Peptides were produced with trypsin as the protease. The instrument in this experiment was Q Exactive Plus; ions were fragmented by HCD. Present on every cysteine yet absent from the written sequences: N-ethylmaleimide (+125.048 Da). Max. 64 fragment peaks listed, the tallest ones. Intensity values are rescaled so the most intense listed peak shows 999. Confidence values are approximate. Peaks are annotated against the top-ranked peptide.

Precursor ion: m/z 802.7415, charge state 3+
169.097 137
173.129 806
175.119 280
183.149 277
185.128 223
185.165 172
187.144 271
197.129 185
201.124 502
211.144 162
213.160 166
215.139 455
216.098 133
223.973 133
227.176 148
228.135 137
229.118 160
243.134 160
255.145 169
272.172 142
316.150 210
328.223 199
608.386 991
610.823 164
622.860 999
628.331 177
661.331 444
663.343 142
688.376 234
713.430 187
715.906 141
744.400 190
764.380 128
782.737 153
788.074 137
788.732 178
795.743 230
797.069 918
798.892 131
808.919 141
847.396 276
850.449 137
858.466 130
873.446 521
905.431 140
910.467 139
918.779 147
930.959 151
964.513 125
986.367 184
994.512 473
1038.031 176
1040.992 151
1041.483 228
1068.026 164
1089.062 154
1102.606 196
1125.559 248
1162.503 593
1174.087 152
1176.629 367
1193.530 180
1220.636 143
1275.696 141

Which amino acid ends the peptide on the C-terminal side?
That is arginine (R).

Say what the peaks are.
y1 175.119 | y4-NH3(2+) 228.135 | y2-NH3 255.145 | y2 272.172 | y10(2+) 622.860 | b5 661.331 | y6 713.430 | y12(2+) 744.400 | prec-NH3(3+) 797.069 | y13(2+) 808.919 | b13(2+) 847.396 | y14(2+) 873.446 | y15(2+) 930.959 | b17(2+) 1068.026 | y18(2+) 1125.559 | b9 1162.503

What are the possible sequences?
RLFEDEEQDLFRDLQSLPR (confidence 99%)

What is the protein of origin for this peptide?
AT21416p (Past1, Q8T8W3), residues 272 to 290.